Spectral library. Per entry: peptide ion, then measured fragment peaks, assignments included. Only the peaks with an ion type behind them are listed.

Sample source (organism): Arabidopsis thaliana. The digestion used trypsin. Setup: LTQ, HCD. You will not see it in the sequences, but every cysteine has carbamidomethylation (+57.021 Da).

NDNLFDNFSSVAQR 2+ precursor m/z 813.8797
101.071, 4.49% Q immonium
120.081, 14.37% F immonium
175.119, 24.99% y1
200.139, 16.39% NL-CO internal
202.081, 14.65% a2
212.066, 4.14% b2-H2O
213.049, 5.93% b2-NH3
228.134, 13.16% NL internal
230.077, 100.00% b2
303.176, 13.72% y2
316.124, 5.65% a3
326.106, 8.09% b3-H2O
327.092, 18.12% b3-NH3
343.160, 4.83% DNL internal
344.119, 82.76% b3
374.213, 41.38% y3
377.145, 4.84% FDN internal
429.207, 13.38% a4
440.177, 5.73% b4-NH3
457.203, 36.55% b4
473.282, 11.26% y4
560.317, 19.30% y5
587.245, 5.20% b5-NH3
647.347, 42.80% y6
794.414, 22.07% y7
891.431, 4.08% y8-NH3
908.457, 34.91% y8
1006.461, 5.68% y9-NH3
1023.484, 62.70% y9
1153.522, 4.73% y10-NH3
1170.550, 77.88% y10
1283.642, 15.64% y11
Reliability: 99%

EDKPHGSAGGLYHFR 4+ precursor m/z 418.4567
102.055, 14.59% a1
110.071, 42.85% H immonium
117.066, 4.24% GS-CO internal
120.081, 12.55% F immonium
136.076, 100.00% Y immonium
145.061, 4.27% GS internal
175.119, 23.69% y1
230.127, 15.94% y3++
235.118, 4.46% PH internal
245.076, 6.05% b2
295.139, 7.59% b5-H2O++
311.658, 8.20% y4++
322.187, 22.03% y2
345.176, 18.16% a3
401.202, 5.74% y11+++
413.953, 9.01% parent-H2O++++
414.205, 8.84% parent-NH3++++
425.218, 7.57% y7++
459.246, 25.98% y3
459.705, 5.43% b10-H2O++
460.737, 5.69% y8++
622.308, 12.51% y4
918.405, 7.93% b10-H2O
Reliability: 99%